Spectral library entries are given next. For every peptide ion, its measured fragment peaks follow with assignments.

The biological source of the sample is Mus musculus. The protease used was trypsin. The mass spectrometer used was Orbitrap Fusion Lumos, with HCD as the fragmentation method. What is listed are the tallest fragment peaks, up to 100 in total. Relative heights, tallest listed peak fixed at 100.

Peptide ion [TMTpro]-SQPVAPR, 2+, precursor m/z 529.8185
ion at 100.166, 2
ion at 100.169, 1
ion at 100.277, 2
ion at 100.281, 2
ion at 100.393, 1
ion at 104.107, 2
ion at 105.169, 1
ion at 112.087, 3 = immonium R-NH3
ion at 112.990, 1
ion at 113.998, 1
ion at 115.087, 3
ion at 120.534, 1
ion at 121.929, 1
ion at 140.082, 3
ion at 158.092, 4 = y1-NH3
ion at 169.097, 2
ion at 169.133, 4
ion at 175.119, 13 = y1
ion at 178.053, 2
ion at 178.262, 15
ion at 184.073, 2
ion at 202.338, 1
ion at 206.519, 1
ion at 210.025, 4
ion at 212.139, 3
ion at 215.385, 2
ion at 218.794, 1
ion at 220.180, 2
ion at 229.305, 1
ion at 230.170, 7
ion at 232.007, 2
ion at 234.023, 4
ion at 242.148, 2
ion at 245.110, 1
ion at 251.651, 2
ion at 255.145, 24 = y2-NH3
ion at 264.987, 3
ion at 268.166, 3 = int(PVA)
ion at 272.172, 12 = y2
ion at 305.214, 5 = tag ion
ion at 305.760, 2
ion at 309.183, 6
ion at 321.209, 2
ion at 323.225, 67
ion at 326.182, 8 = y3-NH3
ion at 329.669, 2
ion at 343.209, 3 = y3
ion at 344.720, 3
ion at 353.866, 2
ion at 370.202, 2
ion at 386.019, 6
ion at 388.202, 6
ion at 388.287, 2
ion at 392.246, 10 = b1
ion at 398.020, 24
ion at 402.015, 6
ion at 442.009, 41
ion at 451.320, 3
ion at 492.311, 4 = a2
ion at 512.221, 3
ion at 520.306, 33 = b2
ion at 522.304, 5 = y5-NH3
ion at 539.331, 11 = y5
ion at 544.302, 2
ion at 617.357, 3 = b3
ion at 634.696, 2
ion at 648.842, 2
ion at 662.114, 2
ion at 667.389, 4 = y6
ion at 679.236, 2
ion at 688.432, 4 = a4
ion at 716.426, 14 = b4
ion at 716.903, 4
ion at 754.422, 5
ion at 777.817, 2
ion at 787.463, 14 = b5
ion at 829.464, 8
ion at 881.464, 2
ion at 883.477, 5
ion at 884.480, 9
ion at 886.492, 5
ion at 898.492, 49
ion at 900.501, 41
ion at 901.503, 100
ion at 927.494, 2
ion at 928.496, 7
ion at 929.500, 10
ion at 932.512, 2
ion at 933.506, 3
ion at 1069.523, 2
ID confidence: secure

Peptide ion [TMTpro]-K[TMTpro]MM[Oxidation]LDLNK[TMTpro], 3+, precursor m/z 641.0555
ion at 110.072, 9
ion at 173.150, 8
ion at 178.260, 8
ion at 210.026, 3
ion at 230.171, 54
ion at 232.178, 12
ion at 276.216, 6
ion at 305.215, 30 = tag ion
ion at 323.225, 23
ion at 355.265, 9
ion at 369.263, 13 = b1^2
ion at 381.214, 4
ion at 388.288, 17
ion at 433.276, 5
ion at 434.783, 14 = b2^2
ion at 451.321, 39 = y1
ion at 462.305, 4
ion at 476.301, 9
ion at 508.301, 9 = b3^2
ion at 518.845, 4
ion at 532.844, 5
ion at 565.364, 30 = y2
ion at 581.399, 5
ion at 582.401, 8
ion at 589.855, 4
ion at 590.357, 42
ion at 595.047, 10
ion at 596.363, 6
ion at 619.383, 13
ion at 619.721, 100 = prec-CH4SO^3
ion at 622.355, 13 = b5^2
ion at 636.047, 5
ion at 646.901, 4
ion at 678.448, 44 = y3
ion at 697.420, 3
ion at 703.920, 10
ion at 712.928, 4
ion at 713.439, 5
ion at 737.518, 8 = b1
ion at 776.975, 9
ion at 793.476, 19 = y4
ion at 807.508, 5
ion at 808.973, 3
ion at 813.499, 6
ion at 814.498, 18
ion at 836.507, 4
ion at 840.496, 4
ion at 842.008, 5
ion at 842.508, 8
ion at 843.008, 11
ion at 846.492, 4
ion at 848.599, 3
ion at 849.010, 31
ion at 850.516, 32
ion at 851.017, 52
ion at 851.520, 83
ion at 866.018, 3
ion at 874.510, 4
ion at 875.006, 6
ion at 880.567, 4
ion at 880.992, 6
ion at 882.003, 7
ion at 882.508, 9
ion at 883.015, 17
ion at 884.015, 24
ion at 906.562, 11 = y5
ion at 989.597, 11 = y6-CH4SO
ion at 1019.566, 5
ion at 1020.568, 5
ion at 1022.580, 5
ion at 1023.586, 8
ion at 1024.591, 11
ion at 1025.590, 14
ion at 1088.586, 3
ion at 1089.586, 4
ion at 1120.630, 16
ion at 1123.616, 6
ion at 1123.748, 9
ion at 1124.751, 9
ion at 1126.616, 4
ion at 1179.707, 13 = b5-CH4SO
ion at 1243.709, 3 = b5
ion at 1252.712, 5
ion at 1398.826, 4
ion at 1406.841, 4 = b7-CH4SO
ion at 1472.876, 5
ion at 1473.863, 6
ion at 1527.884, 4
ion at 1529.895, 6
ion at 1530.890, 7
ion at 1536.877, 13
ion at 1540.896, 6
ion at 1542.896, 13
ion at 1544.909, 20
ion at 1546.916, 28
ion at 1548.911, 34
ion at 1600.865, 4
ion at 1608.900, 4
ion at 1610.912, 8
ion at 1612.905, 9
ID confidence: probable